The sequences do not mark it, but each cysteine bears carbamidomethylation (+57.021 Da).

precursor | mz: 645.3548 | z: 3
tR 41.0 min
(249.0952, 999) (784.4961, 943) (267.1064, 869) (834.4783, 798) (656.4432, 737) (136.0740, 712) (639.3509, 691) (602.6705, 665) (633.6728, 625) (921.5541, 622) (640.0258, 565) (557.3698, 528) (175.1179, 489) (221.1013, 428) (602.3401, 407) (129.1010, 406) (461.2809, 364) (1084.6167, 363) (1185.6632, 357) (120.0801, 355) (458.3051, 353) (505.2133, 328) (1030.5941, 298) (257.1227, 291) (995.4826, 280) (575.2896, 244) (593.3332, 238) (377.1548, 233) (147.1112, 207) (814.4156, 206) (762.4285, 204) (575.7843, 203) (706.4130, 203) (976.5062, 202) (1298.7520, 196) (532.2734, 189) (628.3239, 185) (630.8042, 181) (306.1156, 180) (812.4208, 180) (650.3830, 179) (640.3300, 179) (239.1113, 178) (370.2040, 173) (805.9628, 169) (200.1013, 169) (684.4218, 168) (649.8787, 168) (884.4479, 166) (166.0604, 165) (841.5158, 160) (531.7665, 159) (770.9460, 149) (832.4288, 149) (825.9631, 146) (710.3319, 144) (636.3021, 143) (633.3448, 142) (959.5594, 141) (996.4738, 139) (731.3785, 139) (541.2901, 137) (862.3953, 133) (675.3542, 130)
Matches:
#1 EHGAQILTYHQVVGLLR [good]
Chemical formula: C87H140N26O24 | Theoretical neutral mass: 1933.0534 Da | Share of listed intensity explained: 69% | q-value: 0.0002
Fragment matches: 175.12 y1; 458.31 y4; 557.37 y5; 656.44 y6; 784.50 y7; 921.55 y8; 461.28 y8++; 1084.62 y9; 1185.66 y10; 593.33 y10++; 1298.75 y11; 649.88 y11++; 706.41 y12++; 805.96 y14++; 834.48 y15++; 602.34 y16+++; 267.11 b2; 636.30 b6; 575.78 b10++; 825.96 y15-NH3++; 249.10 b2-H2O; 306.12 b3-H2O; 377.15 b4-H2O; 505.21 b5-H2O; 731.38 b7-H2O; 832.43 b8-H2O; 995.48 b9-H2O; 996.47 b9-NH3; 630.80 b11-H2O++; 239.11 a2; 639.35 p-H2O+++; 200.10 int(AQ); 257.12 int(GAQ); 370.20 int(GAQI); 136.07 imm(Y); 602.67 y16+++ M+1; 650.38 y11++ M+1

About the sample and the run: Digestion protease: trypsin. The fragmentation method was HCD, and the measurements were made on Orbitrap Exploris 480.